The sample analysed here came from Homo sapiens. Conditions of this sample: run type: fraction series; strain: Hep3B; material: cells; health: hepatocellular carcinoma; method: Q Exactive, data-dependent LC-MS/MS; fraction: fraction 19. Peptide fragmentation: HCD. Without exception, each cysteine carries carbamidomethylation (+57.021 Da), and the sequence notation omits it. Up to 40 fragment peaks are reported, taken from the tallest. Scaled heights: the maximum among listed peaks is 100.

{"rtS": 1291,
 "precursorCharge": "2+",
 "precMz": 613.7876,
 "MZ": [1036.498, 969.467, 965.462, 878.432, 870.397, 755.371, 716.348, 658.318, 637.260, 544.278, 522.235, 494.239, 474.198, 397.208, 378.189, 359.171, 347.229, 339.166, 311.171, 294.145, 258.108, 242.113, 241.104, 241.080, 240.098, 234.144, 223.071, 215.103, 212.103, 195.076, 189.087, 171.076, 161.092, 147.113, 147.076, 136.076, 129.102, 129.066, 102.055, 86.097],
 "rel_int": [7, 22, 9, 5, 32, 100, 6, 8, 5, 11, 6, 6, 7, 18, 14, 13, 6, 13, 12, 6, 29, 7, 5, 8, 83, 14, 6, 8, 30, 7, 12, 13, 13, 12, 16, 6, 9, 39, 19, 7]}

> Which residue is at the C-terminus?
K (lysine).

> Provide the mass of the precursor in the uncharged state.
Neutral mass = 2 × (m/z − 1.00728) = 1225.561 Da.

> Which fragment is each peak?
a1 102.055; y1-H2O 129.102; Imm-Y 136.076; y1 147.113; int(PN) 212.103; int(VD) 215.103; y2 234.144; b2-H2O 240.098; b2-NH3 241.080; b2 258.108; b3-H2O 339.166; int(PNF) 359.171; y6²⁺ 378.189; y3 397.208; int(DPNF) 474.198; int(PNFY) 522.235; y4 544.278; y5 658.318; y6 755.371; y7 870.397; y8 969.467

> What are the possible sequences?
EQVDPNFYSK
Confidence: confident
Likely also present: TSASGDEMVSLK (2+), giving b2 189.087; y3 347.229; y8 878.432; y9 965.462; y10 1036.498